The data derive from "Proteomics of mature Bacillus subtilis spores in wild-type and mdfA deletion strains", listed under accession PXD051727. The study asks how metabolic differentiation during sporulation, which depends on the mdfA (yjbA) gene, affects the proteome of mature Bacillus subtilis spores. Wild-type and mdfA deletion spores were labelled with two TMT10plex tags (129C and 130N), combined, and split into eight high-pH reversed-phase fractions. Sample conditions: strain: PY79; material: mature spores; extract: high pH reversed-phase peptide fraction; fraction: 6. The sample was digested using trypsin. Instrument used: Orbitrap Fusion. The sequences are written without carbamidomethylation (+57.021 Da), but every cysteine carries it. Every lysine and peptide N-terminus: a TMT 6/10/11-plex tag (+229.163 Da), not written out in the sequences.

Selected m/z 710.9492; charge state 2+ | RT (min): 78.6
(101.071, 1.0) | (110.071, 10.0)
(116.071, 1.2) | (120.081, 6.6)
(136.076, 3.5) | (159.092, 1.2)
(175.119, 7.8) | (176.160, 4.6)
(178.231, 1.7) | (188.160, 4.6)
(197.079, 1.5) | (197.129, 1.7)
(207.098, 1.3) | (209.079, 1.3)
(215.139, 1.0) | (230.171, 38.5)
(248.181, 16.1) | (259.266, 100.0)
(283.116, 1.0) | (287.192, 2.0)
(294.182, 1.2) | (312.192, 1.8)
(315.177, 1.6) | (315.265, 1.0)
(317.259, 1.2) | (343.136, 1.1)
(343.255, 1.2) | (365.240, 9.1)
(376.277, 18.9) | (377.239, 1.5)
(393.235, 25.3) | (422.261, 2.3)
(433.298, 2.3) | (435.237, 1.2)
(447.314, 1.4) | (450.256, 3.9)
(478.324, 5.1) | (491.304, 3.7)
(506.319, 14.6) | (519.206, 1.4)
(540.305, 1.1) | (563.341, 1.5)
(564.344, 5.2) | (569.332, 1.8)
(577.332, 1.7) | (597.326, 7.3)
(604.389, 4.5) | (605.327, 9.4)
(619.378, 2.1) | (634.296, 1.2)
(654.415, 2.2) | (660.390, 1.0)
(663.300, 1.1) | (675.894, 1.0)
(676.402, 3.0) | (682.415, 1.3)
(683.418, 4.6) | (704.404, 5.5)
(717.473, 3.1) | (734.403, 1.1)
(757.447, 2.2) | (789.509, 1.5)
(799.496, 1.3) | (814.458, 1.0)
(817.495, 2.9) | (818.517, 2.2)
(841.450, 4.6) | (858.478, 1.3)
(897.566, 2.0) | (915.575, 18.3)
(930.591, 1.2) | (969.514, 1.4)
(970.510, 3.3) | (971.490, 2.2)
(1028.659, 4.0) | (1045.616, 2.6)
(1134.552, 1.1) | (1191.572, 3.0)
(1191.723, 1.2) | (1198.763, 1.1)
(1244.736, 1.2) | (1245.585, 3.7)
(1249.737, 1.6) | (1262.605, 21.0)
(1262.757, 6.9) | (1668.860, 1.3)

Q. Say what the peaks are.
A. 376.277: y(1) +K; 491.304: y(2) +D; 604.389: y(3) +L; 717.473: y(4) +L; 818.517: y(5) +T; 915.575: y(6) +P; 1028.659: y(7) +L; 393.235: b(1) +Y; 506.319: b(2) +L; 930.591: b(6); 1045.616: b(7) +D; 897.566: y(6)-18; 799.496: b(5)-18; 365.240: a(1); 478.324: a(2); 294.182: internal-LPT-18; 312.192: internal-LPT; 540.305: internal-PTLLD; 136.076: Imm-Y; 230.171: intact tag

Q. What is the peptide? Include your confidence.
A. YLPTLLDK (confidence 90%)

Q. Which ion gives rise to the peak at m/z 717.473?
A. m/z 717.473, ion y(4), the last 4 residues (LLDK), charge 1+.

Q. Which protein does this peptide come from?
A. Sulfite reductase [NADPH] hemoprotein beta-component (cysI, O32213), residues 452 to 459.